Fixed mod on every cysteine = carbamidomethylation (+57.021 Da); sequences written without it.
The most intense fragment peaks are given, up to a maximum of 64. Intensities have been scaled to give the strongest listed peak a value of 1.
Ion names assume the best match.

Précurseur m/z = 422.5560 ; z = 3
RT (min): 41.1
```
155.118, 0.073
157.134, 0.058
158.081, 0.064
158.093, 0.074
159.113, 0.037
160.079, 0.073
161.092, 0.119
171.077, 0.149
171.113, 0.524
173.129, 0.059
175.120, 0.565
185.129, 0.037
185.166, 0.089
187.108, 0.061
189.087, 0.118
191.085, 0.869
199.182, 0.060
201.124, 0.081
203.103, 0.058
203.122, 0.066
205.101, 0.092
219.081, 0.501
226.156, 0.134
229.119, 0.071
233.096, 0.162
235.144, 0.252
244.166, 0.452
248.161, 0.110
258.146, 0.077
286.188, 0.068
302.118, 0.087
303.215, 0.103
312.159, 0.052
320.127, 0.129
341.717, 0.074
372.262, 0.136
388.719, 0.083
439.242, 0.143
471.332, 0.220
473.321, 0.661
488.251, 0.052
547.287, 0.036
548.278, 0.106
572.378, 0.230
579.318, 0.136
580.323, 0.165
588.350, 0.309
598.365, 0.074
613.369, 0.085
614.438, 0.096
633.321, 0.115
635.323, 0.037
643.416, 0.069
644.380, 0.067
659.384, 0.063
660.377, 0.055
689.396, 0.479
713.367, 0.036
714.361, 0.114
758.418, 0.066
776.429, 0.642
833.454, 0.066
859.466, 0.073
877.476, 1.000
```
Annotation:
158.093 → y1-NH3
159.113 → int. VS-CO
161.092 → int. TS-CO
171.077 → int. TS-H2O
171.113 → b2
175.120 → y1
187.108 → int. VS
189.087 → int. TS
191.085 → int. SM-CO
205.101 → int. MT-CO
219.081 → int. SM
233.096 → int. MT
258.146 → b3
286.188 → y2-NH3
302.118 → int. SMT-H2O
303.215 → y2
320.127 → int. SMT
388.719 → y7++
439.242 → y8++
473.321 → y4
548.278 → y10++
588.350 → y5
689.396 → y6
758.418 → y7-H2O
776.429 → y7
859.466 → y8-H2O
877.476 → y8
Candidates, best first:
1. AVSMTSTDGLKR, probability 0.99
PTMs: none
Calculated monoisotopic mass: 1264.6445 Da
Precursor error: +1.3 ppm
Share of listed intensity explained: 66%
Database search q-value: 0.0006
Neutral mass: 1264.646 Da

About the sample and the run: The enzyme used for digestion was trypsin. The peptides were measured on Q Exactive.